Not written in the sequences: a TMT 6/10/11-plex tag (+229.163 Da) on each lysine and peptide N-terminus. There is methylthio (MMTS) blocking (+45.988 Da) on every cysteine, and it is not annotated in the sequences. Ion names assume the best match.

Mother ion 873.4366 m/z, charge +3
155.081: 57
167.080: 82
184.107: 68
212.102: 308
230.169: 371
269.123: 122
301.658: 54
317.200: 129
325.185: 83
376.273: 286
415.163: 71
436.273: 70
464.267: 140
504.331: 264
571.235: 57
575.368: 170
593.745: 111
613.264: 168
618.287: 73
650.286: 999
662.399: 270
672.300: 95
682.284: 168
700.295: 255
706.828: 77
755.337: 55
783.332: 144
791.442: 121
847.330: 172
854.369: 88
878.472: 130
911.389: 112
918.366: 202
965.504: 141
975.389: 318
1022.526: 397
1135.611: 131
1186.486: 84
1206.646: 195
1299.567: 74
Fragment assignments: int GP (155.081) | int PN-CO (184.107) | int PN (212.102) | whole tag (230.169) | int GPN (269.123) | b1 (317.200) | int PNL (325.185) | y1 (376.273) | a2 (436.273) | b2 (464.267) | y2 (504.331) | y3 (575.368) | b3 (613.264) | y4 (662.399) | a4 (672.300) | b4-H2O (682.284) | b4 (700.295) | b5-CH4SO (783.332) | y5 (791.442) | b5 (847.330) | b6-CH4SO (854.369) | y6 (878.472) | b7-CH4SO (911.389) | b6 (918.366) | y7 (965.504) | b7 (975.389) | y8 (1022.526) | y9 (1135.611) | b9 (1186.486) | y10 (1206.646) | b10 (1299.567)
Shortlist:
#1 SFCSM[+15.9949]AGPNLIAIGSSESAQK (confidence 0.99)
Modified residues: oxidation on M5
Chemical formula: C105[13C]8H186N26[15N]2O36S3
Error: -2.9 ppm
Intensity explained: 77%
Backbone bonds with an ion: 19 of 20
Observed mass: 2617.288 Da
Residues the ladder does not order: P8-N9

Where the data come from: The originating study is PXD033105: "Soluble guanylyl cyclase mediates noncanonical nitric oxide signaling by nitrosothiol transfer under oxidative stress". The study covers Mus musculus and Rattus norvegicus. Proteins digested with trypsin, TMT 10-plex labelled, pooled, high-pH RP fractionated; biotinylated (formerly S-nitrosated) peptides enriched by avidin affinity; nano-LC C18 on Orbitrap, data-dependent CID MS/MS. The protease here was trypsin. Source instrument: Q Exactive HF.